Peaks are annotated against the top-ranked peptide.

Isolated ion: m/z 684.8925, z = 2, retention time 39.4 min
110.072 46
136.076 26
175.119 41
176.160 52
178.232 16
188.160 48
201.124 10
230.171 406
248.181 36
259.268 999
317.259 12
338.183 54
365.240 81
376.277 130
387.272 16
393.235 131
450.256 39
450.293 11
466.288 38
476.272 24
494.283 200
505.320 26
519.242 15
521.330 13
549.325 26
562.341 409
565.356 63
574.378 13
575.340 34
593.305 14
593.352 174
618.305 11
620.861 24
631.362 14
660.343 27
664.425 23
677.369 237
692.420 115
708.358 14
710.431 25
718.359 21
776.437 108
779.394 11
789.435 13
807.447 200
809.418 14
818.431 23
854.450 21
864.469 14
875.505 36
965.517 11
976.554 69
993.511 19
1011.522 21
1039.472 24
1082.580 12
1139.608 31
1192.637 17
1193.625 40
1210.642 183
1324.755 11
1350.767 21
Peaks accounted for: y1 +K(tmt) 376.28 | y2 +E 505.32 | y3 +G 562.34 | y4 +N(deam) 677.37 | y5 +V 776.44 | y6 +V 875.51 | y7 +T 976.55 | b1 +(tmt)-Y 393.24 | b2 +T 494.28 | b3 +V 593.35 | b4 +V 692.42 | b5 +N(deam) 807.45 | b6 +G 864.47 | b7 +E 993.51 | y4-NH3 660.34 | b2-H2O 476.27 | b3-H2O 575.34 | b5-H2O 789.44 | a1 365.24 | a2 466.29 | a3 565.36 | a4 664.43 | a7 965.52 | internal TV 201.12 | imm(Y) 136.08 | tag ion 230.17
Call: (tmt)-YTVVN(deam)GEK(tmt), confident, 99%
Theoretical neutral mass: 1367.7702 Da; Order taken from the database: none

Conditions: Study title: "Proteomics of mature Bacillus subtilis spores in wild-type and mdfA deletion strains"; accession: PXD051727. Derived from Bacillus subtilis PY79. Experimental condition: strain: PY79; material: mature spores; extract: high pH reversed-phase peptide fraction; fraction: 2. The digesting enzyme was trypsin. MS instrument: Orbitrap Fusion.